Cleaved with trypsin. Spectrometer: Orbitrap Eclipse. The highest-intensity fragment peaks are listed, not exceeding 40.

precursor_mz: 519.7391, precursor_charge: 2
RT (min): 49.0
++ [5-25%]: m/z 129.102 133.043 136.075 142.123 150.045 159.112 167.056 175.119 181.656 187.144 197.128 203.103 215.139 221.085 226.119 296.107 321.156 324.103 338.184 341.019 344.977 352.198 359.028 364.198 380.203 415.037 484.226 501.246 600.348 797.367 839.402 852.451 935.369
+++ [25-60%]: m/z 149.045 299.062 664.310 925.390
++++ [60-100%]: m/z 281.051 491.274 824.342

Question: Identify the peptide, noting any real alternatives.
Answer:
1. LTC[+57.0215]YYYR, secure, 99%

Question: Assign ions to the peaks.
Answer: 175.119: y1 +R, 338.184: y2 +Y, 501.246: y3 +Y, 664.310: y4 +Y, 824.342: y5 +C[+57.0215], 925.390: y6 +T, 215.139: b2 +LT, 321.156: y2-17, 197.128: b2-18, 187.144: a2, 133.043: immonium C(cam), 136.075: immonium Y

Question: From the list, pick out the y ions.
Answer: y1, y2, y3, y4, y5 and y6.

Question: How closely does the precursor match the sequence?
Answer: The expected m/z is 519.7393, making the error -0.4 ppm.